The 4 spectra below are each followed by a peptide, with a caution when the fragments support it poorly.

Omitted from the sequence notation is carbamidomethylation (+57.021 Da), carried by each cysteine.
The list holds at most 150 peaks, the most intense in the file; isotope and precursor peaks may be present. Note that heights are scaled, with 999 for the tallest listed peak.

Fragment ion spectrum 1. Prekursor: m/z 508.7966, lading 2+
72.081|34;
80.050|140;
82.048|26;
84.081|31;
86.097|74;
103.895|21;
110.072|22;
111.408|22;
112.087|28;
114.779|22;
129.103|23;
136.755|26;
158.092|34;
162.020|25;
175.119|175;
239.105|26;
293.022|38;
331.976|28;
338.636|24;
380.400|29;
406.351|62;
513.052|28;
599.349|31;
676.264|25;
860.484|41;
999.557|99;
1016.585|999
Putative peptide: RLSEIVGSR - 0.75
Fragment ions: precursor 1016.585; y1 175.119; imm. L/I 86.097; y8 860.484; imm. V 72.081; y1-NH3 158.092; b5 599.349; imm. R-NH3 112.087

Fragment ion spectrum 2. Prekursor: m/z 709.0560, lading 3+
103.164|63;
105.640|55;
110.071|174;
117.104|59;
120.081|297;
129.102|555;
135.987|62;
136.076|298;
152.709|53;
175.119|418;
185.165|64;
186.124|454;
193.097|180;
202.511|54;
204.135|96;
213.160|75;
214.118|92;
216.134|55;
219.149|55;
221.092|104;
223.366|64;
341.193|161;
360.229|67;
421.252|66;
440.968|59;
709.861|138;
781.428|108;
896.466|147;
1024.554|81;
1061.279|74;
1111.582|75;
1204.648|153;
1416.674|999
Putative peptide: no peptide assigned

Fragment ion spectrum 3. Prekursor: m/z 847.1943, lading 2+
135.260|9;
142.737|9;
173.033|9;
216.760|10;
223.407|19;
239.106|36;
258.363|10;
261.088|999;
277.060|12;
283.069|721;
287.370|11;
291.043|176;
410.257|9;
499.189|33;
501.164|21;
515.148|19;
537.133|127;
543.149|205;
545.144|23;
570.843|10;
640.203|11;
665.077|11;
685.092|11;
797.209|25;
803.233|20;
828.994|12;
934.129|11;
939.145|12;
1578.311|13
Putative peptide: unassigned

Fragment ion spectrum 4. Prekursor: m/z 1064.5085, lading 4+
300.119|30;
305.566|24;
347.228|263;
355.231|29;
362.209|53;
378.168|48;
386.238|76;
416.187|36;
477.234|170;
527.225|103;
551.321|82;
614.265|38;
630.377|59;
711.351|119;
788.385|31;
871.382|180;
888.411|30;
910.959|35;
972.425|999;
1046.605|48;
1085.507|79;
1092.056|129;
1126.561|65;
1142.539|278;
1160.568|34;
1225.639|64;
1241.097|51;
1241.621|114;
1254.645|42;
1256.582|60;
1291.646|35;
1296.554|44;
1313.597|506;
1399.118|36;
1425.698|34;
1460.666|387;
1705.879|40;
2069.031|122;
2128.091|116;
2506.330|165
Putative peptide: VYVDPDVRKPDGTPVTVDDISPDWQFGNGITCCGFSLK - 0.90
Fragment ions: y8 972.425; y12 1313.597; y13 1460.666; y10 1142.539; y3 347.228; y7 871.382; b4 477.234; b19 2069.031; y6 711.351; int PDWQ 527.225; y5 551.321; y9 1085.507; b21-NH3^2 1126.561; y11 1256.582; b3 362.209; b23^2 1241.097; int YVD 378.168; y12-NH3 1296.554; b13-NH3 1425.698; b7 788.385; int SPD 300.119

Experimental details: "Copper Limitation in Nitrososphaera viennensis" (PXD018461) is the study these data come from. The sample comes from Nitrososphaera viennensis EN76. The study examines how the soil ammonia-oxidizing archaeon Nitrososphaera viennensis responds to copper limitation induced by the chelator TETA. Transcriptomics compared copper-limited and copper-replete cultures. Proteomics covered only two copper-limited cultures harvested on day 13, with no control proteomes. Cleaved with trypsin. The instrument in this experiment was Q Exactive Plus. Processing: isotope clusters collapsed and converted to charge 1; other peaks left as measured.